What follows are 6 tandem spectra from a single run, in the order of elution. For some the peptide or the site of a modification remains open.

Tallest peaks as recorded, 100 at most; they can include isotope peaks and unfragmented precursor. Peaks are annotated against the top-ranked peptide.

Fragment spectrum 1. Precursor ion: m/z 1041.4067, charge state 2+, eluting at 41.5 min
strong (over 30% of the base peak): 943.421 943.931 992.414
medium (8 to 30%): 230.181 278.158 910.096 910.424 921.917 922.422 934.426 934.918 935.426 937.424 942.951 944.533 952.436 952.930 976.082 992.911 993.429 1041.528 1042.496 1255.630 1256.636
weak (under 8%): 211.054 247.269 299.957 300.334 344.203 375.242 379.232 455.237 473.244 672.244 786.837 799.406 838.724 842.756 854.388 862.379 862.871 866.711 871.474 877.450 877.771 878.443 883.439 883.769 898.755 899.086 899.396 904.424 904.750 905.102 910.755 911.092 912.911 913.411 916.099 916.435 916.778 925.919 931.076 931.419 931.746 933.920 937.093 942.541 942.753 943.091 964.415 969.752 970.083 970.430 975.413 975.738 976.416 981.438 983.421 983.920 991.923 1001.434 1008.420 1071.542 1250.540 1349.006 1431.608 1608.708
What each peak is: 344.203 y2 +YR[Label:13C(6)]; 473.244 y3 +E; 1250.540 y9; 278.158 b2 +R[Label:13C(6)]D; 455.237 y3-H2O; 992.414 p-H3PO4++; 992.911 p-H3PO4++ M+1
Potential peptides:
- R[Label:13C(6)]DS[Phospho]EEEFGS[Phospho]ER[Label:13C(6)]DEYR[Label:13C(6)] - toss-up

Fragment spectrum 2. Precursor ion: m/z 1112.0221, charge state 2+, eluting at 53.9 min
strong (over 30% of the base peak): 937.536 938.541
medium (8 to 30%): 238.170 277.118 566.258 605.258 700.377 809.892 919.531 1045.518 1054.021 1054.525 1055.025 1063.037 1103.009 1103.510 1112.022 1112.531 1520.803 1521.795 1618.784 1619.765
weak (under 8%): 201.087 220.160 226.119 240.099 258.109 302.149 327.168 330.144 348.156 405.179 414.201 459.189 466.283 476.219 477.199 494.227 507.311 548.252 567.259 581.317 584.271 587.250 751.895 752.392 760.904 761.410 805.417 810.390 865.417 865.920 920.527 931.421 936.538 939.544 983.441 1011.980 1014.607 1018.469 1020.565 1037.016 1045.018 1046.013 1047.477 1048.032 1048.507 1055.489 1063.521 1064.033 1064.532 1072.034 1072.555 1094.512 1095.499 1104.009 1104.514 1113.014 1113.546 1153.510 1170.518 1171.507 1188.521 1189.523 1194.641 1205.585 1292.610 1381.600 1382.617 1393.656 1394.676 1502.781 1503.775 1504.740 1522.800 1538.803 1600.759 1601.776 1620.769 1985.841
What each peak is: 238.170 y2 +SK[Label:2H(4)]; 466.283 y4 +LD; 581.317 y5 +D; 937.536 y8 +PPR[Label:13C(6)]; 1205.585 y10 +ST[Phospho]; 1292.610 y11 +S; 1393.656 y12 +T; 1618.784 y14 +PQ; 809.892 y14++; 1011.980 y17++ +FEQ; 1047.477 y18++ +A; 201.087 b2 +EA; 348.156 b3 +F; 477.199 b4 +E; 605.258 b5 +Q; 931.421 b8 +PQT; 1018.469 b9 +S; 1985.841 b17; 220.160 y2-H2O; 919.531 y8-H2O; 1020.565 y9-H3PO4; 1194.641 y11-H3PO4; 1520.803 y14-H3PO4; 1600.759 y14-H2O; 760.904 y14-H3PO4++; 865.417 y15-NH3++; 330.144 b3-H2O; 459.189 b4-H2O; 587.250 b5-H2O; 1188.521 b11-H3PO4; 1063.037 p-H3PO4++; 1103.009 p-H2O++; 1112.022 p++; 226.119 int. QP; 240.099 int. EQ-H2O; 258.109 int. EQ; 277.118 int. FE; 327.168 int. PQT; 405.179 int. FEQ; 414.201 int. PQTS; 700.377 int. PPR[Label:13C(6)]DLD; 761.410 y14-H3PO4++ M+1; 810.390 y14++ M+1; 865.920 y15-NH3++ M+1; 920.527 y8-H2O M+1; 938.541 y8 M+1; 939.544 y8 M+2; 1103.510 p-H2O++ M+1; 1104.009 p-H2O++ M+2; 1104.514 p-H2O++ M+3; 1112.531 p++ M+1; 1189.523 b11-H3PO4 M+1; 1521.795 y14-H3PO4 M+1; 1522.800 y14-H3PO4 M+2; 1601.776 y14-H2O M+1
Potential peptides:
- EAFEQPQTSST[Phospho]PPR[Label:13C(6)]DLDSK[Label:2H(4)] - very likely

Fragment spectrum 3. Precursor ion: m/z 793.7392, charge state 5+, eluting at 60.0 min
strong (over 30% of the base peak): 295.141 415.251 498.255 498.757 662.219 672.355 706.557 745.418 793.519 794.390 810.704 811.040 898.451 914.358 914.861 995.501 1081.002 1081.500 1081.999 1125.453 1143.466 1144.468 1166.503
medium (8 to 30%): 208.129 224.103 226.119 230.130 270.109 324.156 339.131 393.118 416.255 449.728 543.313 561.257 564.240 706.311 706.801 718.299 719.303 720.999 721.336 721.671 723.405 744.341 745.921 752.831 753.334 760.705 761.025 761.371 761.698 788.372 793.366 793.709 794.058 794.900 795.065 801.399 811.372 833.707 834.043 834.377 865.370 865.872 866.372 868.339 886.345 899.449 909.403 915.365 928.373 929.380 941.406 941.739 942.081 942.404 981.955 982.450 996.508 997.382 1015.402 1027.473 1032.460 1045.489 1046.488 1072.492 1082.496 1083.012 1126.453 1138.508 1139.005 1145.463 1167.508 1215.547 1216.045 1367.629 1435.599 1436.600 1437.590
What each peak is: 415.251 y3 +PHR[Label:13C(6)]; 208.129 y3++; 543.313 y4 +Q; 672.355 y5 +E; 801.399 y6 +E; 898.451 y7 +P; 449.728 y7++; 995.501 y8 +P; 498.255 y8++; 1367.629 y12; 981.955 y17++; 1032.460 y18++ +T; 1081.002 y19++ +P; 720.999 y19+++; 1138.508 y20++ +D; 1215.547 y22++ +PG; 810.704 y22+++; 941.406 y25+++ +PQS[Phospho]; 928.373 b8; 1015.402 b9 +S; 1143.466 b10 +Q; 744.341 y13-NH3++; 1072.492 y19-NH3++; 561.257 b5-H3PO4; 997.382 b9-H2O; 1045.489 b10-H3PO4; 1125.453 b10-H2O; 1437.590 b13-H3PO4; 719.303 b13-H3PO4++; 230.130 a2; 226.119 int. QP; 270.109 int. PGD; 324.156 int. EPP; 393.118 int. PQS[Phospho]; 662.219 int. PQS[Phospho]PGD; 416.255 y3 M+1; 498.757 y8++ M+1; 721.336 y19+++ M+1; 721.671 y19+++ M+2; 811.040 y22+++ M+1; 811.372 y22+++ M+2; 899.449 y7 M+1; 929.380 b8 M+1; 941.739 y25+++ M+1; 942.081 y25+++ M+2; 982.450 y17++ M+1; 996.508 y8 M+1; 1046.488 b10-H3PO4 M+1; 1081.500 y19++ M+1; 1081.999 y19++ M+2; 1082.496 y19++ M+3; 1126.453 b10-H2O M+1; 1139.005 y20++ M+1; 1144.468 b10 M+1; 1145.463 b10 M+2; 1216.045 y22++ M+1
Potential peptides:
- WAPHS[Phospho]PTASQPQS[Phospho]PGDPTSLEEHGGEEPPEEQPHR[Label:13C(6)] - near certain

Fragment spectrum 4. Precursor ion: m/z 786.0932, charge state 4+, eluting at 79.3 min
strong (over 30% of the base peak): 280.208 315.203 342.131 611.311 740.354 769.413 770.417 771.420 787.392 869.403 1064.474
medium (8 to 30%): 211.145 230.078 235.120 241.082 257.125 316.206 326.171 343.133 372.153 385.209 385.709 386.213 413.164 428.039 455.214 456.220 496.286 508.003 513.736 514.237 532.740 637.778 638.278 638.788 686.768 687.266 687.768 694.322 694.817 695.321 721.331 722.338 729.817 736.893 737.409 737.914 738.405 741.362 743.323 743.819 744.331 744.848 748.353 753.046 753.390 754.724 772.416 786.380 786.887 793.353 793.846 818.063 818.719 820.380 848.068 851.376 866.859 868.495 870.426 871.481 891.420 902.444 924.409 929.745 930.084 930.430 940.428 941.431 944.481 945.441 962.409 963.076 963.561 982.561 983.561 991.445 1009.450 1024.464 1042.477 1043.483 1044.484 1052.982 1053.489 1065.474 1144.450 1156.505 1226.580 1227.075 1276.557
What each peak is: 280.208 y2 +VR[Label:13C(6)]; 496.286 y4 +TD; 611.311 y5 +D; 740.354 y6 +E; 869.403 y7 +E; 940.428 y8 +A; 962.409 y25+++; 257.125 b3 +AGQ; 372.153 b4 +D; 1009.450 y9-H3PO4; 1064.474 y18-H2O++; 694.322 b13-NH3++; 326.171 int. PLD; 694.817 b13-NH3++ M+1; 695.321 b13-NH3++ M+2; 741.362 y6 M+1; 941.431 y8 M+1
Potential peptides:
- AGQDMGLEHGFEK[Label:2H(4)]PLDSAM[Oxidation]S[Phospho]AEEDTDVR[Label:13C(6)] - likely
- AGQDMGLEHGFEK[Label:2H(4)]PLDS[Phospho]AM[Oxidation]SAEEDTDVR[Label:13C(6)] - long shot
- AGQDM[Oxidation]GLEHGFEK[Label:2H(4)]PLDS[Phospho]AMSAEEDTDVR[Label:13C(6)] - long shot
These differ only in where the modification sits.

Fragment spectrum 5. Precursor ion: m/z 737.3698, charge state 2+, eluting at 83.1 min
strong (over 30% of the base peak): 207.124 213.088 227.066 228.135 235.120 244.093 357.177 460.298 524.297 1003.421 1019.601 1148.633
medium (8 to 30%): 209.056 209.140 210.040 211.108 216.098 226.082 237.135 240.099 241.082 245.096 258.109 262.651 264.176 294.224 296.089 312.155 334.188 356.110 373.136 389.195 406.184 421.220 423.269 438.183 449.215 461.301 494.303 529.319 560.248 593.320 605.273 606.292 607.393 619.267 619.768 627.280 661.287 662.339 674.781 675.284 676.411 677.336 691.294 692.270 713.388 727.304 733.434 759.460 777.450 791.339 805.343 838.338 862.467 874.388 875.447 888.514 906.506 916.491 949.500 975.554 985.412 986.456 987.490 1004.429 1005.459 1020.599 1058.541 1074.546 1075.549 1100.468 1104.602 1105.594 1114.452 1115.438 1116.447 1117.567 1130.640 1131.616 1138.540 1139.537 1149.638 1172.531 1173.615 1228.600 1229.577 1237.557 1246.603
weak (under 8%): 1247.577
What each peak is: 294.224 y2 +LR[Label:13C(6)]; 423.269 y3 +E; 494.303 y4 +A; 607.393 y5 +L; 875.447 y7 +TS[Phospho]; 1117.567 y9 +LE; 1246.603 y10 +E; 228.135 b2 +VQ; 357.177 b3 +E; 676.411 y6-H3PO4; 777.450 y7-H3PO4; 906.506 y8-H3PO4; 986.456 y8-H2O; 1019.601 y9-H3PO4; 1148.633 y10-H3PO4; 1228.600 y10-H2O; 1229.577 y10-NH3; 211.108 b2-NH3; 1020.599 y9-H3PO4 M+1; 1149.638 y10-H3PO4 M+1
Potential peptides:
- VQELETS[Phospho]LAELR[Label:13C(6)] - very likely
- VQELET[Phospho]SLAELR[Label:13C(6)] - long shot
These differ only in where the modification sits.

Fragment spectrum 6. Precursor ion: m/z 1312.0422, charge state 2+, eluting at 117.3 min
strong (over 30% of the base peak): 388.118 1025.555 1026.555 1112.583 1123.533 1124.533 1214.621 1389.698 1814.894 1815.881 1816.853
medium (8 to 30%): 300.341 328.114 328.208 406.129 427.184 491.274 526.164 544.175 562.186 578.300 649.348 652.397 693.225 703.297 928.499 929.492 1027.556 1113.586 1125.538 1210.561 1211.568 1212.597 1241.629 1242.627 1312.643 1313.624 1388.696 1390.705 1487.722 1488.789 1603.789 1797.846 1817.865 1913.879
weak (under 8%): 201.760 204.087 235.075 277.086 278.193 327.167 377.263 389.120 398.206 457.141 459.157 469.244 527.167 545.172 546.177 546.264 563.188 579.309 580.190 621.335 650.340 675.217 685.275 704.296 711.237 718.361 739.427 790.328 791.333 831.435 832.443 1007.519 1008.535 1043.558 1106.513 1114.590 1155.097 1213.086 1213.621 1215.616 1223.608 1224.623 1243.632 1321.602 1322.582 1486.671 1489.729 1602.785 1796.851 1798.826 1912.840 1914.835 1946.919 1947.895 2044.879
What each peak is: 328.208 y2 +FR[Label:13C(6)]; 491.274 y3 +Y; 578.300 y4 +S; 649.348 y5 +A; 1123.533 y9; 1210.561 y10 +S; 1486.671 y12 +FE; 1912.840 y16; 406.129 b3 +EEM[Oxidation]; 580.190 b5 +SS; 711.237 b6 +M; 718.361 y6-H3PO4; 831.435 y7-H3PO4; 928.499 y8-H3PO4; 1025.555 y9-H3PO4; 1106.513 y9-NH3; 1112.583 y10-H3PO4; 1241.629 y11-H3PO4; 1321.602 y11-H2O; 1322.582 y11-NH3; 1388.696 y12-H3PO4; 1602.785 y14-H3PO4; 1814.894 y16-H3PO4; 388.118 b3-H2O; 562.186 b5-H2O; 693.225 b6-H2O; 235.075 int. M[Oxidation]S; 277.086 int. EM[Oxidation]; 328.114 int. PDD; 427.184 int. PDDV; 459.157 int. MPDD; 703.297 int. PDDVFE; 389.120 b3-H2O M+1; 563.188 b5-H2O M+1; 704.296 int. PDDVFE M+1; 832.443 y7-H3PO4 M+1; 1026.555 y9-H3PO4 M+1; 1027.556 y9-H3PO4 M+2; 1113.586 y10-H3PO4 M+1; 1114.590 y10-H3PO4 M+2; 1124.533 y9 M+1; 1125.538 y9 M+2; 1211.568 y10 M+1; 1242.627 y11-H3PO4 M+1; 1243.632 y11-H3PO4 M+2; 1389.698 y12-H3PO4 M+1; 1390.705 y12-H3PO4 M+2; 1603.789 y14-H3PO4 M+1
Potential peptides:
- EEM[Oxidation]SSMPDDVFESPPLS[Phospho]ASYFR[Label:13C(6)] - near certain

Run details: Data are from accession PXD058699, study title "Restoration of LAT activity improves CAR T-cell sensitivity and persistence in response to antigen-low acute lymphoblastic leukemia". organism=Homo sapiens. The sample: strain: Jurkat (CD22BBz CAR clone) co-incubated with NALM6; material: cells; time: 15 min co-incubation; extract: phosphopeptides (TiO2 and Fe-NTA enrichment); fraction: high pH fraction 11. Proteolysis: trypsin. Run on Q Exactive HF-X, fragmented with HCD.